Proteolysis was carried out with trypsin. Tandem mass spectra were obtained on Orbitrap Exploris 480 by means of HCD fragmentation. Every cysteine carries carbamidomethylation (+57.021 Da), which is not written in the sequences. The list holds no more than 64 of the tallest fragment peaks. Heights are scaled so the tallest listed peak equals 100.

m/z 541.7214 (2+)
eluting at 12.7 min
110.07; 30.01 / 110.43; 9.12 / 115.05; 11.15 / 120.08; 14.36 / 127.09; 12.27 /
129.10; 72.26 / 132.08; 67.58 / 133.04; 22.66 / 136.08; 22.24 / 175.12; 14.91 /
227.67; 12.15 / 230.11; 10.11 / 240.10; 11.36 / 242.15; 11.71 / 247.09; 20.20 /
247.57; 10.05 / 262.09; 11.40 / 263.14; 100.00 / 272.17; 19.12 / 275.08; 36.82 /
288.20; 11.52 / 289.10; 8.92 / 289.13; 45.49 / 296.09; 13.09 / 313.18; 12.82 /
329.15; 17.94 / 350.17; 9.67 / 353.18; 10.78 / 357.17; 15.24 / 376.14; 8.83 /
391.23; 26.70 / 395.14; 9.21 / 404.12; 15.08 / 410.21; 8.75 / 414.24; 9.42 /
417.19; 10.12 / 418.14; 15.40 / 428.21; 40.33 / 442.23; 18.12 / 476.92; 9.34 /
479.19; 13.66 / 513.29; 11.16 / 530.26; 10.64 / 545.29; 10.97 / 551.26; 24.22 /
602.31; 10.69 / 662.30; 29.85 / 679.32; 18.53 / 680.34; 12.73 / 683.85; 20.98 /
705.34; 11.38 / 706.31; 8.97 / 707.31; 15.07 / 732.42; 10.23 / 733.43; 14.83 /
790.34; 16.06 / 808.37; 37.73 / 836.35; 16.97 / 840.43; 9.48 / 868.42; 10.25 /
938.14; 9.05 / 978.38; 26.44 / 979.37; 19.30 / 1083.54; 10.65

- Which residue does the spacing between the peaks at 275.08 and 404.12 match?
  The separation is 129.04, consistent with glutamate (E) at residue mass 129.04.

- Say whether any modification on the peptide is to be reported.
  None to report.

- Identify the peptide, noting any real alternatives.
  {"NCEQCKPF": "99%"}

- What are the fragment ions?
  immonium F 120.08; immonium C(cam) 133.04; a2+ 247.09; y2+ 263.14; b2+ 275.08; y3+ 391.23; b3+ 404.12; int(QCK) 417.19; int(CEQ) 418.14; y4+ 551.26; y5-NH3+ 662.30; y5+ 679.32; y6-H2O+ 790.34; y6+ 808.37

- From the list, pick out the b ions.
  b2 and b3.

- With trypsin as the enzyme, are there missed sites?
  No site was missed.

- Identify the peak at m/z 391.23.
  m/z 391.23 = y3+; the last 3 residues (KPF), charge 1+.

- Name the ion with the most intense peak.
  The signal at m/z 263.14 is annotated y2+: the last 2 residues (PF), charge 1+.